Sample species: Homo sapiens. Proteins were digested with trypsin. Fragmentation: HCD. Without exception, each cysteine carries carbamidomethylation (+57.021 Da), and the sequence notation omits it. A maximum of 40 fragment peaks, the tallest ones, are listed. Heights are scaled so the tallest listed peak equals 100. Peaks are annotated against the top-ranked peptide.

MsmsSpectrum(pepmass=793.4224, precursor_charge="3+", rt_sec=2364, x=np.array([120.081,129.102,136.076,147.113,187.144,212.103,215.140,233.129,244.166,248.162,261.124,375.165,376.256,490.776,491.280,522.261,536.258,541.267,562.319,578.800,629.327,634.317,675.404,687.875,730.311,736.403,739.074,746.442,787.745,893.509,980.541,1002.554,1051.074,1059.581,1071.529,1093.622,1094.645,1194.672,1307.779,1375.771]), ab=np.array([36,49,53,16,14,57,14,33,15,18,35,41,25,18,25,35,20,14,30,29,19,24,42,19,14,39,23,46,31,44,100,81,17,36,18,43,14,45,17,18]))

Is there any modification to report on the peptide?
No, none to report.

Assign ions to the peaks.
147.113 = y1, 248.162 = y2, 376.256 = y3, 491.280 = y4, 562.319 = y5, 675.404 = y6, 746.442 = y7, 893.509 = y8, 980.541 = y9, 490.776 = y9²⁺, 1093.622 = y10, 1194.672 = y11, 1002.554 = y19²⁺, 1059.581 = y20²⁺, 739.074 = y21³⁺, 261.124 = b2, 375.165 = b3, 730.311 = b6, 536.258 = b10²⁺, 129.102 = y1-H2O, 1051.074 = y20-NH3²⁺, 634.317 = b12-H2O²⁺, 233.129 = a2, 787.745 = p-NH3³⁺, 187.144 = internal LT-CO, 212.103 = internal PN, 215.140 = internal LT, 120.081 = imm(F), 136.076 = imm(Y)

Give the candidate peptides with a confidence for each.
1. YPNPEEGKGVLTLSFALADKTK	confident